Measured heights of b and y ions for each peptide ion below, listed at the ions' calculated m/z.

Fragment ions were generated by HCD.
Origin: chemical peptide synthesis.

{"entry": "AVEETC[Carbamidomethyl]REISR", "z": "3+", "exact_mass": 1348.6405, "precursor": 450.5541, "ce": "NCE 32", "mz": [171.1128, 175.1190, 262.1510, 300.1554, 330.6930, 375.2350, 410.7083, 461.2322, 504.2776, 525.7535, 588.2717, 590.2748, 639.8090], "ab": [8, 5, 3, 1, 1, 3, 2, 11, 3, 19, 1, 100, 9], "label": ["b_2", "y_1", "y_2", "b_3", "y_5²⁺", "y_3", "y_6²⁺", "y_7²⁺", "y_4", "y_8²⁺", "b_10²⁺", "y_9²⁺", "y_10²⁺"]}

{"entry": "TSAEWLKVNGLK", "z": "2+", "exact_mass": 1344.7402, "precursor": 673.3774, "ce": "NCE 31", "mz": [147.1128, 189.0870, 260.1241, 260.1969, 317.2183, 431.2613, 479.2976, 530.3297, 543.8190, 575.2460, 579.3375, 622.8535, 658.4246, 688.3301, 771.5087, 915.4935, 957.5880, 1086.6306, 1157.6677], "ab": [100, 44, 21, 16, 21, 47, 33, 48, 40, 28, 83, 53, 75, 20, 99, 15, 85, 31, 30], "label": ["y_1", "b_2", "b_3", "y_2", "y_3", "y_4", "y_8²⁺", "y_5", "y_9²⁺", "b_5", "y_10²⁺", "y_11²⁺", "y_6", "b_6", "y_7", "b_8", "y_8", "y_9", "y_10"]}

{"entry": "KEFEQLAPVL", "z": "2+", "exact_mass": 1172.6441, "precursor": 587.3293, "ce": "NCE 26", "mz": [132.1019, 231.1703, 328.2231, 331.6609, 388.2029, 399.2602, 405.2133, 423.7214, 472.2478, 521.7820, 534.2559, 662.3144, 775.3985, 846.4356, 943.4883, 1042.5568], "ab": [14, 3, 52, 1, 5, 7, 1, 20, 17, 2, 2, 7, 16, 100, 1, 27], "label": ["y_1", "y_2", "y_3", "b_5²⁺", "b_6²⁺", "y_4", "b_3", "b_7²⁺", "b_8²⁺", "b_9²⁺", "b_4", "b_5", "b_6", "b_7", "b_8", "b_9"]}